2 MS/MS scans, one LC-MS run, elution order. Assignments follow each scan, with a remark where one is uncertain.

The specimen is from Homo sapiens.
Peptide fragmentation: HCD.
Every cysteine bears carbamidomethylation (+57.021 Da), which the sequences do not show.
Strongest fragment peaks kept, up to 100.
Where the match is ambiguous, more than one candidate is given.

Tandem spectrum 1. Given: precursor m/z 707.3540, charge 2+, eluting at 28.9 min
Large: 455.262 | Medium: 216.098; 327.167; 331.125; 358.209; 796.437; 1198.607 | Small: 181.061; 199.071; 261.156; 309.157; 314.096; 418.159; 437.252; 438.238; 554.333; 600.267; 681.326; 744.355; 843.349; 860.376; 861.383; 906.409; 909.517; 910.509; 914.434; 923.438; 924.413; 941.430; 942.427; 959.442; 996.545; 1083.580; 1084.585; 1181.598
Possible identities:
1. SQDSSLNQVPPNK, secure
Bonds covered: 9 of 12 | Observed mass: 1412.693 Da
Interpreted peaks: 261.16 y2 | 358.21 y3 | 455.26 y4 | 554.33 y5 | 796.44 y7 | 909.52 y8 | 996.55 y9 | 1083.58 y10 | 1198.61 y11 | 216.10 b2 | 331.13 b3 | 418.16 b4 | 860.38 b8 | 959.44 b9 | 437.25 y4-18 | 438.24 y4-17 | 199.07 b2-17 | 314.10 b3-17 | 600.27 b6-18 | 843.35 b8-17 | 941.43 b9-18 | 309.16 int. PPN | 861.38 b8 iso1 | 942.43 b9-18 iso1 | 1084.59 y10 iso1

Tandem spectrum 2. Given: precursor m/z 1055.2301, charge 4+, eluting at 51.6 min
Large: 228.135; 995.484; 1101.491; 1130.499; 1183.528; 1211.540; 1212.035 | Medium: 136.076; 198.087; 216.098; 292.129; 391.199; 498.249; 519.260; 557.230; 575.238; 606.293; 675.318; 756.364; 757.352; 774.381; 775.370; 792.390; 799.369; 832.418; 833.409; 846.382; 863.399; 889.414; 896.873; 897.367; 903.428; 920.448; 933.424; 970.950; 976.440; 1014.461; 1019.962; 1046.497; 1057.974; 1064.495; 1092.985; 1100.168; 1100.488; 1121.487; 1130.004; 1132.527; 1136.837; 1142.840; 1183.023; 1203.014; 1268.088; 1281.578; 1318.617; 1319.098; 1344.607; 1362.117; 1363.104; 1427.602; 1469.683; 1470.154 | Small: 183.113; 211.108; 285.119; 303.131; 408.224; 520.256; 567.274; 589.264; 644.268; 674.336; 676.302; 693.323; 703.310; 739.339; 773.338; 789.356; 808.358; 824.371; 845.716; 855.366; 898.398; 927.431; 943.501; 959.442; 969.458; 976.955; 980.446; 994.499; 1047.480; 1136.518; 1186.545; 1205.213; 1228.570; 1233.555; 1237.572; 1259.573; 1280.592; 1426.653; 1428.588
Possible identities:
1. LNYQSSVQGSSQSQSTLGYSSSSQQSSQYHPSHQAHRY selected as M+1, uncertain
2. LNYQSSVQGSSQSQ(deam)STLGYSSSSQQSSQYHPSHQAHRY, outside chance
3. LNYQSSVQGSSQ(deam)SQSTLGYSSSSQQSSQYHPSHQAHRY, outside chance
Observed mass: 4216.891 Da (M+1 peak)
Interpreted peaks under the best match: 674.34 y5 | 995.48 y8 | 498.25 y8^2 | 1132.53 y9 | 799.37 y13^2 | 863.40 y14^2 | 927.43 y15^2 | 970.95 y16^2 | 1014.46 y17^2 | 1057.97 y18^2 | 1101.49 y19^2 | 1183.02 y20^2 | 1211.54 y21^2 | 1268.09 y22^2 | 845.72 y22^3 | 1318.62 y23^2 | 1362.12 y24^2 | 1469.68 y26^2 | 1233.56 y34^3 | 228.14 b2 | 391.20 b3 | 519.26 b4 | 606.29 b5 | 693.32 b6 | 792.39 b7 | 920.45 b8 | 1064.50 b10 | 1092.99 y19-17^2 | 1203.01 y21-17^2 | 1259.57 y22-17^2 | 211.11 b2-17 | 589.26 b5-17 | 675.32 b6-18 | 676.30 b6-17 | 774.38 b7-18 | 775.37 b7-17 | 903.43 b8-17 | 1046.50 b10-18 | 1047.48 b10-17 | 198.09 int. QS-18 | 216.10 int. QS | 285.12 int. QSS-18 | 292.13 int. YQ | 303.13 int. QSS | 136.08 immonium Y | 1183.53 y20^2 iso1 | 1212.04 y21^2 iso1